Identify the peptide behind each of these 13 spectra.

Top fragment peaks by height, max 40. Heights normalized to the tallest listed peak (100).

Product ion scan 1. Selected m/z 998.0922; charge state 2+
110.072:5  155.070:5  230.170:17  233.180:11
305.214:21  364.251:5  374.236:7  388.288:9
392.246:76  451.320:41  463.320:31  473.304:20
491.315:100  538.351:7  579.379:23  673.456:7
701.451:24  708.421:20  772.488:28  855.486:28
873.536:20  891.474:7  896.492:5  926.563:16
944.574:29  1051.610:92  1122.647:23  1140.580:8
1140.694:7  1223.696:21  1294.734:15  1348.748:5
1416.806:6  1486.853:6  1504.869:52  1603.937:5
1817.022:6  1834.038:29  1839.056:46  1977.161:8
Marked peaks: cleaved tag (305.214), a1 (364.251), b1 (392.246), y1 (451.320), a2 (463.320), b2-H2O (473.304), b2 (491.315), y2 (579.379), a4 (673.456), b4 (701.451), y3 (708.421), b5 (772.488), y4 (855.486), b6 (873.536), b7-H2O (926.563), b7 (944.574), y6 (1051.610), y7 (1122.647), b9 (1140.694), y8 (1223.696), y9 (1294.734), b11 (1416.806), y11-H2O (1486.853), y11 (1504.869), y12 (1603.937)
Top candidate: [TMTpro]-SVPLATAPVFEQK[TMTpro] - 99%
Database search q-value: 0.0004
Protein match: Coatomer subunit gamma (COPG2, A0A9F5N669)
Neutral mass: 1994.170 Da

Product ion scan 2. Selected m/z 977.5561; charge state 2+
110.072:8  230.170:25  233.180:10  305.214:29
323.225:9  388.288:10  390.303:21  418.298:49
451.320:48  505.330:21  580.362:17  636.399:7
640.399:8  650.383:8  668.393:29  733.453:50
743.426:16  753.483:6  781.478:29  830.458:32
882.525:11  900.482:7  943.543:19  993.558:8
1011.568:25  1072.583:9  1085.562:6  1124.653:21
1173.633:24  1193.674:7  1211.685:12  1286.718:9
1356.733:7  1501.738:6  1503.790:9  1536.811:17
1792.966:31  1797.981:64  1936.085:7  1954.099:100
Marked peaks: cleaved tag (305.214), a1 (390.303), b1 (418.298), y1 (451.320), b2 (505.330), y2 (580.362), a3 (640.399), b3-H2O (650.383), b3 (668.393), y3 (743.426), a4 (753.483), b4 (781.478), y4 (830.458), b5 (882.525), y5 (943.543), b6-H2O (993.558), b6 (1011.568), y6 (1072.583), b7 (1124.653), y7 (1173.633), b8-H2O (1193.674), b8 (1211.685), y8 (1286.718), b9-H2O (1356.733), b10 (1503.790), y10 (1536.811), prec (1954.099)
Top candidate: [TMTpro]-ISYITELSYEK[TMTpro] - 99%
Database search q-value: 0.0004
Protein match: Poly [ADP-ribose] polymerase (LOC103049367, A0A9F3W061)
Neutral mass: 1953.098 Da

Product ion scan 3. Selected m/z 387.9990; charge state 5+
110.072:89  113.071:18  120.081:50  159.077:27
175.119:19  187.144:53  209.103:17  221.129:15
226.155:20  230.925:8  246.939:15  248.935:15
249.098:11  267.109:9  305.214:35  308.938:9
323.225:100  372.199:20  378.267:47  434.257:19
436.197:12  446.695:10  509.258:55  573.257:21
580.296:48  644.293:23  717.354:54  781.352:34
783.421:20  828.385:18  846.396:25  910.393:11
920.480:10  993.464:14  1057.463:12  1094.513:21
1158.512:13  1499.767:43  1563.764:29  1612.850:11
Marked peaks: imm. H (110.072), imm. F (120.081), y1 (175.119), cleaved tag (305.214), y3-CH4SO (372.199), a1 (378.267), y3 (436.197), y7-H2O^2 (446.695), y4-CH4SO (509.258), y4 (573.257), y5-CH4SO (580.296), y5 (644.293), y6-CH4SO (717.354), y6 (781.352), y7-CH4SO (846.396), y7 (910.393), y8-CH4SO (993.464), y8 (1057.463), y9-CH4SO (1094.513), y9 (1158.512)
Top candidate: [TMTpro]-TGTITTFEHAHNM[Oxidation]R - 99%
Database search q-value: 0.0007
Neutral mass: 1934.959 Da

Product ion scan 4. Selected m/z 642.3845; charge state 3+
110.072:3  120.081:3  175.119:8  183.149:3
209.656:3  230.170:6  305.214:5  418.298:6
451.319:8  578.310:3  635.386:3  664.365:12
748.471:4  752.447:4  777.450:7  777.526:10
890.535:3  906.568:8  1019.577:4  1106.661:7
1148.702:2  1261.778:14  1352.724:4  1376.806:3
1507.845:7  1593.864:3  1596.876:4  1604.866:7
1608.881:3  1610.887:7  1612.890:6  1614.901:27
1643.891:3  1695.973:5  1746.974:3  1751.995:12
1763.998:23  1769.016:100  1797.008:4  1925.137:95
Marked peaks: y1 (175.119), cleaved tag (305.214), b1 (418.298), b3 (664.365), b4 (777.450), y4 (777.526), b5 (890.535), y5 (906.568), b6 (1019.577), y7 (1148.702), y8 (1261.778), y9 (1376.806), y10 (1507.845), prec (1925.137)
Top candidate: [TMTpro]-LMDLLEEGLK[TMTpro]R - 99%
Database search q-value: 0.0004
Protein match: Arginine--tRNA ligase, cytoplasmic (RARS, A0A9F2KUR9)
Neutral mass: 1924.132 Da

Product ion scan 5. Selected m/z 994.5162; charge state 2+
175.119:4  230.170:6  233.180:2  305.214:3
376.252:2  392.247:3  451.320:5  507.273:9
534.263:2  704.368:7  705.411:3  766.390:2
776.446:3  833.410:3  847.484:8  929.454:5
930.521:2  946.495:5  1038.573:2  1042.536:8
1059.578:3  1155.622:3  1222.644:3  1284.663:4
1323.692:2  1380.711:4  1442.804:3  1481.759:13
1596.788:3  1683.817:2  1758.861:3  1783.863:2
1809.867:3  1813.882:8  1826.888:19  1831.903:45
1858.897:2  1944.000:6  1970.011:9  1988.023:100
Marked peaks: y1 (175.119), cleaved tag (305.214), b1 (392.247), b2 (507.273), y5 (534.263), y7 (704.368), b5 (766.390), y8 (833.410), b6 (929.454), y9 (946.495), b7 (1042.536), y10 (1059.578), b8 (1155.622), y11 (1222.644), b9 (1284.663), y12 (1323.692), y13 (1380.711), y14 (1481.759), y15 (1596.788), prec (1988.023)
Top candidate: [TMTpro]-SDTGTYIIEAVNTSGR - 99%
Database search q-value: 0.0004
Protein match: Titin (TTN, A0A9F5I8Y1)
Neutral mass: 1987.018 Da

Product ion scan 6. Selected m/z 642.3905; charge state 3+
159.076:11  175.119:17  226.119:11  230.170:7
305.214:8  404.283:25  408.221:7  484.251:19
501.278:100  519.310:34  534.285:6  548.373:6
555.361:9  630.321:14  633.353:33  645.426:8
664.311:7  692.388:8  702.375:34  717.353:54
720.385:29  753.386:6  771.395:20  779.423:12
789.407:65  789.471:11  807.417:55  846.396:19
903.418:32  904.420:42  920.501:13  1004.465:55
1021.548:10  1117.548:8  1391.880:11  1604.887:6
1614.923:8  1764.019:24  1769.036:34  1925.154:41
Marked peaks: y1 (175.119), cleaved tag (305.214), b3 (534.285), y5 (555.361), y7 (789.471), y10 (1391.880), prec (1925.154)
Top candidate: [TMTpro]-GGDGIK[TMTpro]PHPIIGR - 90%
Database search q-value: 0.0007
Protein match: Obg-like ATPase 1 (OLA1, A0A9F2QYY7)
Neutral mass: 1924.150 Da

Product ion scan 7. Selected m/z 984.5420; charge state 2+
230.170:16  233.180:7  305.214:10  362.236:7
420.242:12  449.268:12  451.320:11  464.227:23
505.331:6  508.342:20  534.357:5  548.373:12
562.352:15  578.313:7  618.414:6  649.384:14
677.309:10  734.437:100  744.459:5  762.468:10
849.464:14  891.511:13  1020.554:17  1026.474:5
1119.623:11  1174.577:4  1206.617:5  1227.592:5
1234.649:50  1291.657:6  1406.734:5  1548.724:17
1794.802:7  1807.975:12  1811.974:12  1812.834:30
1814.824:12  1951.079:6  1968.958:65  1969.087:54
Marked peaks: cleaved tag (305.214), b1 (362.236), b2 (449.268), y1 (451.320), y2 (508.342), a3 (534.357), b3 (562.352), b4 (649.384), y4 (734.437), b5-H2O (744.459), b5 (762.468), y5 (849.464), b6 (891.511), b7 (1020.554), b8 (1119.623), y8 (1206.617), b9 (1234.649), y10 (1406.734)
Top candidate: [TMTpro]-GSISIEEVDPEGK[TMTpro] - 99%
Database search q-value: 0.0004
Protein match: Lamin-B2 (LOC103051542, A0A9F5JBS4)
Neutral mass: 1967.069 Da

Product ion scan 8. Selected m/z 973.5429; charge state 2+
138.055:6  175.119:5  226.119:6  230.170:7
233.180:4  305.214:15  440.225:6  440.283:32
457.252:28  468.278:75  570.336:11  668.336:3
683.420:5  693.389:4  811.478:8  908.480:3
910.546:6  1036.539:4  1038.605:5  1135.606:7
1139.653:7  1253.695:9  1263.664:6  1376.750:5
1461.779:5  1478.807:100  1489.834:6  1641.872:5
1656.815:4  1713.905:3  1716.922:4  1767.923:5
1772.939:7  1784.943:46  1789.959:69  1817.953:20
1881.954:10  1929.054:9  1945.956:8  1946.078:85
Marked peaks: y1 (175.119), internal PQ (226.119), cleaved tag (305.214), y4-NH3 (440.225), a1 (440.283), y4 (457.252), b1 (468.278), y5 (570.336), internal PQNTQV (668.336), y6 (683.420), b3 (693.389), y7 (811.478), b5 (908.480), y8 (910.546), b6 (1036.539), y9 (1038.605), b7 (1135.606), y10 (1139.653), y11 (1253.695), b8 (1263.664), b9 (1376.750), y13-NH3 (1461.779), y13 (1478.807), b10 (1489.834), prec (1946.078)
Top candidate: [TMTpro]-YPQNTQVQILPQGR - 99%
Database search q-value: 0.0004
Protein match: Macrophage-capping protein (CAPG, A0A9F2QVP3)
Neutral mass: 1945.071 Da

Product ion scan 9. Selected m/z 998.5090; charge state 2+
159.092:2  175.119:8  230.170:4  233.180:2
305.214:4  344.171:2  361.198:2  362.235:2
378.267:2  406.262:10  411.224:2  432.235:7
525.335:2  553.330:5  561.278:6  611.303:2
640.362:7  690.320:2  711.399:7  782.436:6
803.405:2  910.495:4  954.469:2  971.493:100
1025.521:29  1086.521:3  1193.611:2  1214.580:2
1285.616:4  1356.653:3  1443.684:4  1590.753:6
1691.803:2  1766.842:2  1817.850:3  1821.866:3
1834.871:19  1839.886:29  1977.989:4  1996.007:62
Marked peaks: imm. W (159.092), y1 (175.119), cleaved tag (305.214), y2-NH3 (344.171), y2 (361.198), a1 (378.267), b1 (406.262), internal PALE (411.224), y3 (432.235), a2 (525.335), b2 (553.330), y4 (561.278), internal PALEEA (611.303), b3 (640.362), y5 (690.320), b4 (711.399), b5 (782.436), y6 (803.405), b6 (910.495), y8-NH3 (954.469), y8 (971.493), b7 (1025.521), y9 (1086.521), b9 (1193.611), y10 (1214.580), y11 (1285.616), y12 (1356.653), y13 (1443.684), y14 (1590.753), prec (1996.007)
Top candidate: [TMTpro]-TFSAAQDPALEEAWR - 99%
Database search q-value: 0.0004
Protein match: Cathepsin L1-like (LOC103048707, A0A9F2WFL0)
Neutral mass: 1995.003 Da

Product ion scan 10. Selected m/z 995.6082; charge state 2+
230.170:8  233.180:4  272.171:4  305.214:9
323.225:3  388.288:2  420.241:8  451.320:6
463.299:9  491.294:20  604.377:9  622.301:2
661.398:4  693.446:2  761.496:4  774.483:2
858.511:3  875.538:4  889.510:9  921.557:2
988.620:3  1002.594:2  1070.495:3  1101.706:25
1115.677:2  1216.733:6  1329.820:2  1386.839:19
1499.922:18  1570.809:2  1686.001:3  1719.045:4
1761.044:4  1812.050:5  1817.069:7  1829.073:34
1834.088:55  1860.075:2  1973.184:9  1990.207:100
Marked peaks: y2 (272.171), cleaved tag (305.214), a1 (463.299), b1 (491.294), b2 (604.377), b3 (661.398), y4 (761.496), b4 (774.483), y5-NH3 (858.511), y5 (875.538), b5 (889.510), y6 (988.620), b6 (1002.594), y7 (1101.706), b7 (1115.677), y8 (1216.733), y9 (1329.820), y10 (1386.839), y11 (1499.922), b10 (1719.045), prec (1990.207)
Top candidate: [TMTpro]-WIGLDLINGK[TMTpro]PR - 99%
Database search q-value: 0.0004
Protein match: T-complex protein 1 subunit alpha (TCP1, A0A9F2R870)
Neutral mass: 1989.202 Da

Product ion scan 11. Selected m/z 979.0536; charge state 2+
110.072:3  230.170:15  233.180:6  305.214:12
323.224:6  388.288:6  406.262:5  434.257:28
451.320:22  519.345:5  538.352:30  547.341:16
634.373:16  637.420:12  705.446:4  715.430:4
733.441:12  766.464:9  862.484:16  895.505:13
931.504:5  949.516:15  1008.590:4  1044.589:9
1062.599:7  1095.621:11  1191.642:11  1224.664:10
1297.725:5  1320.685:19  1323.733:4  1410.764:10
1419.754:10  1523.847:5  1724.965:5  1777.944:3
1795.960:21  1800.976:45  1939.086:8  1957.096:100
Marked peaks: cleaved tag (305.214), a1 (406.262), b1 (434.257), y1 (451.320), a2 (519.345), y2 (538.352), b2 (547.341), b3 (634.373), y3 (637.420), a4 (705.446), b4-H2O (715.430), b4 (733.441), y4 (766.464), b5 (862.484), y5 (895.505), b6-H2O (931.504), b6 (949.516), y6 (1008.590), b7-H2O (1044.589), b7 (1062.599), y7 (1095.621), b8 (1191.642), y8 (1224.664), b9 (1320.685), y9 (1323.733), y10 (1410.764), b10 (1419.754), y11 (1523.847), prec (1957.096)
Top candidate: [TMTpro]-EISVESIEEVSK[TMTpro] - 99%
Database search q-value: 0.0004
Protein match: Protein O-GlcNAcase (OGA, A0A9F2NBI6)
Neutral mass: 1956.093 Da

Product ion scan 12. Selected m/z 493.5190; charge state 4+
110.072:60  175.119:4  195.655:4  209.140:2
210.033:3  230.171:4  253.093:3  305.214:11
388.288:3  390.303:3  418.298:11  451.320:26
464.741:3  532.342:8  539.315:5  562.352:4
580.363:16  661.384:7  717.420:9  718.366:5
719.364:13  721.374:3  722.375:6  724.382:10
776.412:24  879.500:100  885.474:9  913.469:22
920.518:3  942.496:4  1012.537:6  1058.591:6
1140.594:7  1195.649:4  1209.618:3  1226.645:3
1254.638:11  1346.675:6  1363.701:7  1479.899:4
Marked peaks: imm. H (110.072), internal DH (253.093), cleaved tag (305.214), a1 (390.303), b1 (418.298), y1 (451.320), b2 (532.342), y2-H2O (562.352), y2 (580.363), b3 (661.384), y3 (717.420), b4 (776.412), a5 (885.474), b5 (913.469), y5-NH3 (942.496), b6 (1012.537), y6 (1058.591), b7 (1140.594), y7 (1195.649), a8 (1226.645), b8 (1254.638)
Top candidate: [TMTpro]-INEDHVQNHEK[TMTpro] - 99%
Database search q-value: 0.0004
Protein match: Serine/threonine-protein kinase RIO3 (RIOK3, A0A9F2R4D8)
Neutral mass: 1970.047 Da

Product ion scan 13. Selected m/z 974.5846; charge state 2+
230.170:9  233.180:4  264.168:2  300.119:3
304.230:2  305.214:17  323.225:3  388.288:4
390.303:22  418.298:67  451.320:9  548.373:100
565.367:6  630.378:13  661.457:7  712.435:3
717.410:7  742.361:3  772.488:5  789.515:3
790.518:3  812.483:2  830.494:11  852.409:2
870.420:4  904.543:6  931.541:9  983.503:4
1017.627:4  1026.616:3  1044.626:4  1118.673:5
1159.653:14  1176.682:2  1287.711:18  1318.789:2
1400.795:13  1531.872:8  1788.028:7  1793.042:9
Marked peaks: internal PDS (300.119), cleaved tag (305.214), a1 (390.303), b1 (418.298), y1 (451.320), y2 (548.373), b3 (630.378), y3 (661.457), b4 (717.410), y4-NH3 (772.488), y4 (789.515), b5-H2O (812.483), b5 (830.494), y5 (904.543), b6 (931.541), y6 (1017.627), b7-H2O (1026.616), b7 (1044.626), y7 (1118.673), b8 (1159.653), b9 (1287.711), y9 (1318.789), b10 (1400.795)
Top candidate: [TMTpro]-LPDSITLDQIPK[TMTpro] - 99%
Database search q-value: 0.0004
Protein match: Intercellular adhesion molecule 3-like (LOC103061947, A0A9F2WLW4)
Neutral mass: 1947.155 Da

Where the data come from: The material is from Python bivittatus. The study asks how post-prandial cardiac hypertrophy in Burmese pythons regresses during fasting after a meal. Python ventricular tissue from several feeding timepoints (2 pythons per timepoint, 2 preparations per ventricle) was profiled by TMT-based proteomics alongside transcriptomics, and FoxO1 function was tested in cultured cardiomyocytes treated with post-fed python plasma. The digesting enzyme was trypsin. Instrument used: Q Exactive HF-X. Fragment m/z values are singly charged equivalents where a charge could be assigned, and as recorded otherwise.